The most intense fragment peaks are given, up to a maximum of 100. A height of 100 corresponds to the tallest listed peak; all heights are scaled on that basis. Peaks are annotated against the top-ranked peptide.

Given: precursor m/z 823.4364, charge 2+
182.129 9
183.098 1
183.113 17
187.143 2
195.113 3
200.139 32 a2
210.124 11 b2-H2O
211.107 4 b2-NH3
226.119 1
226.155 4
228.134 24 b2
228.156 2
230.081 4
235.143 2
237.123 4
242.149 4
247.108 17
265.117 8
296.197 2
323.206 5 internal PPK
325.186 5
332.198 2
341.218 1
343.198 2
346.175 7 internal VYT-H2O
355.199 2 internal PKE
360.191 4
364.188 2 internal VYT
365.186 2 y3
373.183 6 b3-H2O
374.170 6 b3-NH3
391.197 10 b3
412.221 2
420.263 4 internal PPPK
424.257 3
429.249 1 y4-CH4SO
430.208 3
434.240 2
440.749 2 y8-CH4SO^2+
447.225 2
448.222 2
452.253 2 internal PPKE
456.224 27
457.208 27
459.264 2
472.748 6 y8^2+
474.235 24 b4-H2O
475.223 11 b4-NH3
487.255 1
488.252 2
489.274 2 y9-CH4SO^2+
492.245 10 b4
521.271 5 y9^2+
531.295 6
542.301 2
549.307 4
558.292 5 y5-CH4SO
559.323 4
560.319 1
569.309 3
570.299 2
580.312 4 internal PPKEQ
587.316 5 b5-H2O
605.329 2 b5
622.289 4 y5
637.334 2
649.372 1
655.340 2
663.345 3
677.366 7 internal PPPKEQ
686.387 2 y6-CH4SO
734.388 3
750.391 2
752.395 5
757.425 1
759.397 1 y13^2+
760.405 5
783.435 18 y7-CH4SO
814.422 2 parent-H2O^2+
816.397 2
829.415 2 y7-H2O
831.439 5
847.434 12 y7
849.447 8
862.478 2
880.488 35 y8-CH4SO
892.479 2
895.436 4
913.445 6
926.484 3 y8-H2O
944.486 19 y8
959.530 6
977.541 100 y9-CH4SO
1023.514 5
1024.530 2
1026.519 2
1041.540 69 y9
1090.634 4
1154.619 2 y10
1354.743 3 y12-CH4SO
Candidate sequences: {"QVYTIPPPKEQM(ox)AK": "99%"}
Modified residues: oxidation on M12
Formula: C74H120N18O22S
Explained intensity: 64%
Bonds covered: 9 of 13
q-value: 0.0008
Neutral mass: 1644.858 Da

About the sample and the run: Digested with trypsin. The instrument was Q Exactive, and the fragmentation method was HCD.